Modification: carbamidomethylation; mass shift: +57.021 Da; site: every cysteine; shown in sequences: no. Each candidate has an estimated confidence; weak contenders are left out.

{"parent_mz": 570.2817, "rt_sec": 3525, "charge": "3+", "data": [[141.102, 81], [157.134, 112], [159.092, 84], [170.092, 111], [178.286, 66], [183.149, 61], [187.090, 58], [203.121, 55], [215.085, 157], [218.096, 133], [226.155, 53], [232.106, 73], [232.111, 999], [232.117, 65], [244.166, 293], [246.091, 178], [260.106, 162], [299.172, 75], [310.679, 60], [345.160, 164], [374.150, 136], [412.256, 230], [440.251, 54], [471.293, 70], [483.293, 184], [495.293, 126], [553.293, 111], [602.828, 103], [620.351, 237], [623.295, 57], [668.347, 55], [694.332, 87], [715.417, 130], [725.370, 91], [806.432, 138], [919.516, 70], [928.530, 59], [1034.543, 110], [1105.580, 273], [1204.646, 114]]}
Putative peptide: CVNMVADLWHAPAPK (confident, 99%)
Calculated mass: 1707.8225 Da; Mass error: +0.4 ppm; Share of listed intensity explained: 73%; Bond coverage: 11 of 14
Explained peaks: y2+ at 244.17, y4+ at 412.26, y5+ at 483.29, y6+ at 620.35, y6++ at 310.68, y7+ at 806.43, y8+ at 919.52, y9+ at 1034.54, y10+ at 1105.58, y10++ at 553.29, y11+ at 1204.65, y11++ at 602.83, y12++ at 668.35, y13++ at 725.37, b2+ at 260.11, b3+ at 374.15, y2-H2O+ at 226.16, a2+ at 232.11, internal-NM-CO at 218.10, internal-NM at 246.09, internal-VNM at 345.16, immonium W at 159.09

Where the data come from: Sample origin: Escherichia coli. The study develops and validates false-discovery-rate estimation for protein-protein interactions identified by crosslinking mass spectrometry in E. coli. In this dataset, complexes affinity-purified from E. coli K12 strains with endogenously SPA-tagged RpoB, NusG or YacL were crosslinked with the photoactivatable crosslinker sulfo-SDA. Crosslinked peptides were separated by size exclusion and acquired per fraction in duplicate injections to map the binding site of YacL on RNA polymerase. Sample conditions: run type: fraction series; strain: K12; material: affinity pull-down eluate from cell lysate; genotype: SPA-tagged nusG; treatment: anti-FLAG pull-down, bait NusG; extract: sulfo-SDA crosslinked tryptic peptides, peptide size exclusion fraction; fraction: SEC fraction 10. The proteins had been digested by trypsin. Data were collected on Orbitrap Fusion Lumos.